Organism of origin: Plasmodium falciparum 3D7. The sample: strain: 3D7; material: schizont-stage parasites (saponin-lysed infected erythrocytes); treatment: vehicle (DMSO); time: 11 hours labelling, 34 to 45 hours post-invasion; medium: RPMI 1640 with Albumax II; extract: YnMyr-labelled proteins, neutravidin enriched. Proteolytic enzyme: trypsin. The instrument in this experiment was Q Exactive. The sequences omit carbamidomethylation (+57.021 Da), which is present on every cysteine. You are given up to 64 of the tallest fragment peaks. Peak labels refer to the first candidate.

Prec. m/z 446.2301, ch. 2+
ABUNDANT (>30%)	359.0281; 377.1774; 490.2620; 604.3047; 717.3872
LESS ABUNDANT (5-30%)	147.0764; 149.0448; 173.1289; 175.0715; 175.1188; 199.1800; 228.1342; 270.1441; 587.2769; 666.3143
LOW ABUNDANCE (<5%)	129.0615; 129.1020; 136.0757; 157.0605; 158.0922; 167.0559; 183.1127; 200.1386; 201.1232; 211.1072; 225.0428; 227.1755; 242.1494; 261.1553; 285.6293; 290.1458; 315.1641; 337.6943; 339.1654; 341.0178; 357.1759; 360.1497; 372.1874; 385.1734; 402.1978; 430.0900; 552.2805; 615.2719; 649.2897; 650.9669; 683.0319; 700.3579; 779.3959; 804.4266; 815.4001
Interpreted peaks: 175.1188 = y1 | 290.1458 = y2 | 377.1774 = y3 | 490.2620 = y4 | 604.3047 = y5 | 717.3872 = y6 | 804.4266 = y7 | 175.0715 = b2 | 402.1978 = b4 | 158.0922 = y1-NH3 | 360.1497 = y3-NH3 | 587.2769 = y5-NH3 | 700.3579 = y6-NH3 | 157.0605 = b2-H2O | 270.1441 = b3-H2O | 385.1734 = b4-NH3 | 147.0764 = a2 | 173.1289 = int. SI-CO | 183.1127 = int. SI-H2O | 200.1386 = int. IN-CO | 201.1232 = int. SI | 228.1342 = int. IN | 315.1641 = int. SIN
Suggested sequence: SSINISDR
ID confidence: 0.99
Runners-up: n/a
Mods: none; Formula: C35H62N12O15; Calculated mass: 890.4458 Da; Precursor mass error: -0.1 ppm; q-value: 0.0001; Protein match: Major facilitator superfamily-related transporter, putative (PF3D7_0914700, Q8I305); Position in protein: 293-300; Taxon: Plasmodium falciparum; Residues whose order the peaks leave open: none